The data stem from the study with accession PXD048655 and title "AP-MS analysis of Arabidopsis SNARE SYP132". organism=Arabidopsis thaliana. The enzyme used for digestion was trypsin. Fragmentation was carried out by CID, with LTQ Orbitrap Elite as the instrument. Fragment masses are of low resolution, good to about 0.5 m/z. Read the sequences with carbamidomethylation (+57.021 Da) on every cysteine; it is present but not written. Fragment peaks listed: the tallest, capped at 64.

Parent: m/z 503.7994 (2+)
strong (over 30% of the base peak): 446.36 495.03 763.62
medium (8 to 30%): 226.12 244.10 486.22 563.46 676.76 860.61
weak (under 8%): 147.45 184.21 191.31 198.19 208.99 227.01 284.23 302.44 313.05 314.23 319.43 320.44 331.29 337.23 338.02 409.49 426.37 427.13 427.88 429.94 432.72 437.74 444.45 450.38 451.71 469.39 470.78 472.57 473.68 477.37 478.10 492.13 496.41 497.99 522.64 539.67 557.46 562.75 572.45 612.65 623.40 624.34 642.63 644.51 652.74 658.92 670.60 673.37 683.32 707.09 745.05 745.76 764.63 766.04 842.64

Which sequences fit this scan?
DKSIILW(+3.99)K 90%

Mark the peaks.
495.03 → p-H2O^2
763.62 → y6
446.36 → y7^2
226.12 → b2-H2O
563.46 → y4
860.61 → b7
244.10 → b2
670.60 → b6
331.29 → b3
444.45 → b4
450.38 → y3
337.23 → y2
557.46 → b5
642.63 → a6
426.37 → b4-H2O
764.63 → y6 isotope

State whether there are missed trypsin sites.
Missed after K2; count 1.